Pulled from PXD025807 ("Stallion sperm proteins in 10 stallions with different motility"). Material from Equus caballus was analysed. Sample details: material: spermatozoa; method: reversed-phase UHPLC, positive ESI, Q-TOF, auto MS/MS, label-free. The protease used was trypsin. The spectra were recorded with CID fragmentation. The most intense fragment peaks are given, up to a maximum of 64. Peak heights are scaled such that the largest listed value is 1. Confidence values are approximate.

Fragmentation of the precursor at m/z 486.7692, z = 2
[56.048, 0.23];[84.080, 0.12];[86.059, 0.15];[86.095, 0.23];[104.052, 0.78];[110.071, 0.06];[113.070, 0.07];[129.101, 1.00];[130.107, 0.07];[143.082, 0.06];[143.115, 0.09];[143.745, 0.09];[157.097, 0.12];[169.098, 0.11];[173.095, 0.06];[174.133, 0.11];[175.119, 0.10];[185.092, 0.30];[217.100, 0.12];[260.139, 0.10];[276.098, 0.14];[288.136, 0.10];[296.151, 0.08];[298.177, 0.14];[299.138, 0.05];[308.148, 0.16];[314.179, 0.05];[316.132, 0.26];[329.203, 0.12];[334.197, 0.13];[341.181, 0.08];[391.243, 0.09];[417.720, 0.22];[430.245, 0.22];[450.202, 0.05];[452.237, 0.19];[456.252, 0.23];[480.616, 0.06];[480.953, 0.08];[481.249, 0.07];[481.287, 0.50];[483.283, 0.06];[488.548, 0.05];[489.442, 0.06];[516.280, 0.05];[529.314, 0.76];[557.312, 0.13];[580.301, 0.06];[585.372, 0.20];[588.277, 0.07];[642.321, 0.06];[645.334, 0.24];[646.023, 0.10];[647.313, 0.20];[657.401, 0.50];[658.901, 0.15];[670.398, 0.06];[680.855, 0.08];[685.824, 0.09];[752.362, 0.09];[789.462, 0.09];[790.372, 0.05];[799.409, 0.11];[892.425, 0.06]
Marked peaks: y1 = 175.119, y5 = 529.314, y6 = 657.401, y6 2+ = 329.203, y8 2+ = 430.245, b2 = 185.092, b3 = 316.132, a1 = 86.059, a2 = 157.097, a3 = 288.136, int. PSL = 298.177, K-NH3 immonium = 84.080, L/I immonium = 86.095, M immonium = 104.052
Candidate peptides: {"[Acetyl]-AAMKPSLGR": "98%"}
PTMs: acetylation on the N-terminus
Precursor mass error: +1.7 ppm
Backbone bonds with an ion: 5 of 8
Source protein: Isochorismatase domain containing 2 (ISOC2, F6TAP4)
Residues: 2-10
Precursor neutral mass: 971.524 Da
Stretches of unproven order: P5-G8